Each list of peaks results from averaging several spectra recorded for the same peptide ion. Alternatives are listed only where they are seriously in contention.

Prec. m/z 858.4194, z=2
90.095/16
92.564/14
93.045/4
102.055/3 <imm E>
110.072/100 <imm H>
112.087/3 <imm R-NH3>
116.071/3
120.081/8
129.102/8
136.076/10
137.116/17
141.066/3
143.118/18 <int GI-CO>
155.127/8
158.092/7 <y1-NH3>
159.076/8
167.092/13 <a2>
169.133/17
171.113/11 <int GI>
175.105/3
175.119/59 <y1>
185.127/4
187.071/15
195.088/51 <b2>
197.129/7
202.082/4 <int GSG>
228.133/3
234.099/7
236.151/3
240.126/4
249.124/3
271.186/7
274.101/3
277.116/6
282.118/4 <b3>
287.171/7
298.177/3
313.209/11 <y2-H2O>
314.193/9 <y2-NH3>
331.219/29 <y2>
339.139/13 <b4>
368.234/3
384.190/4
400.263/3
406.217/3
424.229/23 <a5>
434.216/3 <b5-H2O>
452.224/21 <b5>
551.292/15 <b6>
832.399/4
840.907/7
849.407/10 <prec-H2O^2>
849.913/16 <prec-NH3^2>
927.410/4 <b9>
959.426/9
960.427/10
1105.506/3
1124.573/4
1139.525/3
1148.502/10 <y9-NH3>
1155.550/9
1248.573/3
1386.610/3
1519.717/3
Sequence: HGSGIVC[+57.0215]LCITEDRR (99%)
Theoretical neutral mass: 1714.8243 Da; Explained intensity: 62%; Cleavages seen: 8 of 14; Species: Escherichia coli

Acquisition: The analysed material came from Escherichia coli. Fragmented by HCD.